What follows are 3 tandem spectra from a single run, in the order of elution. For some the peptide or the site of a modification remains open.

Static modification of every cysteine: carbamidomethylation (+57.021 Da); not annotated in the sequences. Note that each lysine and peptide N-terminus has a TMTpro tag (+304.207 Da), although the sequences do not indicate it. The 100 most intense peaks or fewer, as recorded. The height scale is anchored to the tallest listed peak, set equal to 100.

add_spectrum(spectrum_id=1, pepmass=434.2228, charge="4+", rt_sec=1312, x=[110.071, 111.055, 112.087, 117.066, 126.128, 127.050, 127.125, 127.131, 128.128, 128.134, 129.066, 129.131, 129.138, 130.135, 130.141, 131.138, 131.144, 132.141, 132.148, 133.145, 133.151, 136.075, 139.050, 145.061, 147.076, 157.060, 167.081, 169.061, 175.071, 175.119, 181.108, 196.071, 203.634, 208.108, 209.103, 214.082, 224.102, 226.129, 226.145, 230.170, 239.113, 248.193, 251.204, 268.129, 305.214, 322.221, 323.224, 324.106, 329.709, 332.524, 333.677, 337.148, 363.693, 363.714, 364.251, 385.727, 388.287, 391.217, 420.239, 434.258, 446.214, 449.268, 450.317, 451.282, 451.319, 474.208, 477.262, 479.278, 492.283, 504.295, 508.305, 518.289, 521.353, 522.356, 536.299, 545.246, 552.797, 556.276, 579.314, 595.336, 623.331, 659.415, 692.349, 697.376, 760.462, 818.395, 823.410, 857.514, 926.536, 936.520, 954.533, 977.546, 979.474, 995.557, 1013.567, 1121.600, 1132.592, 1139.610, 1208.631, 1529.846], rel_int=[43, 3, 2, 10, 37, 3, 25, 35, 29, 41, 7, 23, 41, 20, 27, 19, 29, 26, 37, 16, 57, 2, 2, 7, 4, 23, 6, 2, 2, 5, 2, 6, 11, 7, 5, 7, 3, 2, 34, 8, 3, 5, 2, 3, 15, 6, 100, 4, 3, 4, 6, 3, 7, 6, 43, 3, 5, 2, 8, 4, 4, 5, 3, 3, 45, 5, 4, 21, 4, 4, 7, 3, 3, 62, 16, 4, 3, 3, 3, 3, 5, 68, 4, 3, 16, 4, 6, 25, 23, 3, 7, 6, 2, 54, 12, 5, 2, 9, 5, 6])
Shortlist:
* SSGSSS(+79.97)PTHAK [90%]
* SSGSS(+79.97)SPTHAK [5%]
Identified fragments, taking the likeliest candidate: 451.319 [y1], 522.356 [y2], 659.415 [y3], 760.462 [y4], 857.514 [y5], 556.276 [y7++], 479.278 [b2], 536.299 [b3], 623.331 [b4], 926.536 [y6-H3PO4], 1013.567 [y7-H3PO4], 579.314 [y9-H3PO4++], 518.289 [b3-H2O], 692.349 [b5-H2O], 364.251 [a1], 451.282 [a2], 508.305 [a3], 595.336 [a4], 117.066 [internal SG-CO], 127.050 [internal SG-H2O], 145.061 [internal SG], 147.076 [internal SS-CO], 157.060 [internal SS-H2O], 175.071 [internal SS], 181.108 [internal HA-CO], 209.103 [internal HA], 239.113 [internal TH], 110.071 [immonium H], 305.214 [intact tag], 126.128 [tag reporter], 127.125 [tag reporter], 127.131 [tag reporter], 128.128 [tag reporter], 128.134 [tag reporter], 129.131 [tag reporter], 129.138 [tag reporter], 130.135 [tag reporter], 130.141 [tag reporter], 131.138 [tag reporter], 131.144 [tag reporter], 132.141 [tag reporter], 132.148 [tag reporter], 133.145 [tag reporter], 133.151 [tag reporter]

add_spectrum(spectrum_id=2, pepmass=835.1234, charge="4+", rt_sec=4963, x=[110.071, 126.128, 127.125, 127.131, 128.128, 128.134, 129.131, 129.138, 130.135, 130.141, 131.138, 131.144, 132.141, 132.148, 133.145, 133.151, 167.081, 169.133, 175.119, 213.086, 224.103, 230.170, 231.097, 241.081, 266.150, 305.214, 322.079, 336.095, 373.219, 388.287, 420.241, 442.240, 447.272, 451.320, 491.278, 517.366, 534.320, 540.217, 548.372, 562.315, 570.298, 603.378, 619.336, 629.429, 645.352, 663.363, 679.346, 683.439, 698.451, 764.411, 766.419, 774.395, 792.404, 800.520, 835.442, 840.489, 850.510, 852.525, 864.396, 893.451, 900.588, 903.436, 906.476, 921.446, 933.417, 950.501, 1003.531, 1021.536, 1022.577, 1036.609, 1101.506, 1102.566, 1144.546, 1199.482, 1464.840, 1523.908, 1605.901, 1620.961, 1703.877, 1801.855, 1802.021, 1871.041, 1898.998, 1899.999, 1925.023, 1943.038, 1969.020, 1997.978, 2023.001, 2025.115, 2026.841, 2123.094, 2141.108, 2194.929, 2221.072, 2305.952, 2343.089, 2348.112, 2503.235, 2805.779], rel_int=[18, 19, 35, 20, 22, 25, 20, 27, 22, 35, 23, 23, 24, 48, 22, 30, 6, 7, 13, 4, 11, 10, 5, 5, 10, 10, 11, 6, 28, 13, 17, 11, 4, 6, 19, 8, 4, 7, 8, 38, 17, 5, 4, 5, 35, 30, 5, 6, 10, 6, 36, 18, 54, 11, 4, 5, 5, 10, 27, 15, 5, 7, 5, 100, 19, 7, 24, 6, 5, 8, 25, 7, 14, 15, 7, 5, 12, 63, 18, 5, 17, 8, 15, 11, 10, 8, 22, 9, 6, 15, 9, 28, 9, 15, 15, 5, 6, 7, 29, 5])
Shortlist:
* DAATEEPGS(+79.97)PVKST(+79.97)PAS(+79.97)PVQS(+79.97)PTR [70%]
* DAATEEPGS(+79.97)PVKS(+79.97)TPAS(+79.97)PVQS(+79.97)PTR [25%]
Identified fragments, taking the likeliest candidate: 175.119 [y1], 373.219 [y3], 540.217 [y4], 864.396 [y7], 1199.482 [y10], 420.241 [b1], 491.278 [b2], 562.315 [b3], 663.363 [b4], 792.404 [b5], 921.446 [b6], 442.240 [y4-H3PO4], 570.298 [y5-H3PO4], 766.419 [y7-H3PO4], 933.417 [y8-H3PO4], 1101.506 [y10-H3PO4], 1801.855 [y13-H3PO4], 1997.978 [y15-H3PO4], 645.352 [b4-H2O], 774.395 [b5-H2O], 903.436 [b6-H2O], 1144.546 [b9-H3PO4], 534.320 [a3], 764.411 [a5], 893.451 [a6], 213.086 [internal TE-H2O], 231.097 [internal TE], 322.079 [internal PGS(+79.97)], 336.095 [internal PAS(+79.97)], 629.429 [internal PVK], 950.501 [internal PGS(+79.97)PVK], 305.214 [intact tag], 126.128 [tag reporter], 127.125 [tag reporter], 127.131 [tag reporter], 128.128 [tag reporter], 128.134 [tag reporter], 129.131 [tag reporter], 129.138 [tag reporter], 130.135 [tag reporter], 130.141 [tag reporter], 131.138 [tag reporter], 131.144 [tag reporter], 132.141 [tag reporter], 132.148 [tag reporter], 133.145 [tag reporter], 133.151 [tag reporter]

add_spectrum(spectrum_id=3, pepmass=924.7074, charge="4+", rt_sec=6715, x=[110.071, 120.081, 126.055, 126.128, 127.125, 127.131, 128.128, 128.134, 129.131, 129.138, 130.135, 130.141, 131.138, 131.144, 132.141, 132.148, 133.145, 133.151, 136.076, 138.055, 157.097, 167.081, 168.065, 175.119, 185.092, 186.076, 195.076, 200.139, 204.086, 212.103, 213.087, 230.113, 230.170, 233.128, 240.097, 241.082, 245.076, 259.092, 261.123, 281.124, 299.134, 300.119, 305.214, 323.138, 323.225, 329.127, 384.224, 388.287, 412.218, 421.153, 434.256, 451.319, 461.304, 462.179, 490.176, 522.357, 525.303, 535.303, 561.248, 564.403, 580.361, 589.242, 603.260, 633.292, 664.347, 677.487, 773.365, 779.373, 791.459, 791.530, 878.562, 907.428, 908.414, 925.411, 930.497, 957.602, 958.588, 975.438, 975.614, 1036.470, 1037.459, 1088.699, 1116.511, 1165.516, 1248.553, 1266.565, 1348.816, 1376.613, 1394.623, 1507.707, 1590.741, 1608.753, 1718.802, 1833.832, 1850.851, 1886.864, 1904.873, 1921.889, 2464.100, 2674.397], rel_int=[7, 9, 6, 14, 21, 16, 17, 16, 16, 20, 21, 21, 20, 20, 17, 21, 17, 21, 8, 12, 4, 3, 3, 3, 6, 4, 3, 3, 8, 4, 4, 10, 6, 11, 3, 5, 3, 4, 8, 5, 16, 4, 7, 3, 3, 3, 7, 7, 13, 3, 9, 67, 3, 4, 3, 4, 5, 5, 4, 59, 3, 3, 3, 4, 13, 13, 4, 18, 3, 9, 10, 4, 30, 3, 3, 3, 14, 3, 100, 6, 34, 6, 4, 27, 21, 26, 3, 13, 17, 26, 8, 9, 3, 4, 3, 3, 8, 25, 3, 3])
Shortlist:
* ETEN(+0.98)EEQTQLT(+79.97)QNAVSCPYLPSNLLK [90%]
Identified fragments: 451.319 [y1], 564.403 [y2], 677.487 [y3], 791.530 [y4], 878.562 [y5], 975.614 [y6], 1088.699 [y7], 1348.816 [y9], 434.256 [b1], 535.303 [b2], 664.347 [b3], 779.373 [b4], 908.414 [b5], 1037.459 [b6], 1165.516 [b7], 1266.565 [b8], 1394.623 [b9], 1507.707 [b10], 957.602 [y6-H2O], 958.588 [y6-NH3], 1248.553 [b8-H2O], 1376.613 [b9-H2O], 1590.741 [b11-H3PO4], 1718.802 [b12-H3PO4], 157.097 [internal PS-CO], 167.081 [internal PS-H2O], 185.092 [internal PS], 212.103 [internal QT-H2O], 230.113 [internal QT], 233.128 [internal PY-CO], 241.082 [internal EE-H2O], 245.076 [internal EN(+0.98)], 259.092 [internal EE], 261.123 [internal PY], 281.124 [internal PSN-H2O], 299.134 [internal PSN], 412.218 [internal LPSN], 421.153 [internal CPY], 525.303 [internal PSNLL], 136.076 [immonium Y], 305.214 [intact tag], 126.128 [tag reporter], 127.125 [tag reporter], 127.131 [tag reporter], 128.128 [tag reporter], 128.134 [tag reporter], 129.131 [tag reporter], 129.138 [tag reporter], 130.135 [tag reporter], 130.141 [tag reporter], 131.138 [tag reporter], 131.144 [tag reporter], 132.141 [tag reporter], 132.148 [tag reporter], 133.145 [tag reporter], 133.151 [tag reporter]

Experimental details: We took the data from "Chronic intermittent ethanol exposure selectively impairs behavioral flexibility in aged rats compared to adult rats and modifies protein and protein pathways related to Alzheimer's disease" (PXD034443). Sample from Rattus norvegicus. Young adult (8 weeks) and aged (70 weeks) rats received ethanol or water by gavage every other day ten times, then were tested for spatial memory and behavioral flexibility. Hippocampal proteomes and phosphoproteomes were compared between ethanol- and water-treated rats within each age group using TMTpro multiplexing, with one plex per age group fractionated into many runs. Sample details: material: hippocampus; time: aged (70 weeks old at start); extract: phosphopeptide enrichment; tmt mix: ethanol gavage and water gavage rats; fraction: 11. Protease: trypsin. MS instrument: Q Exactive HF.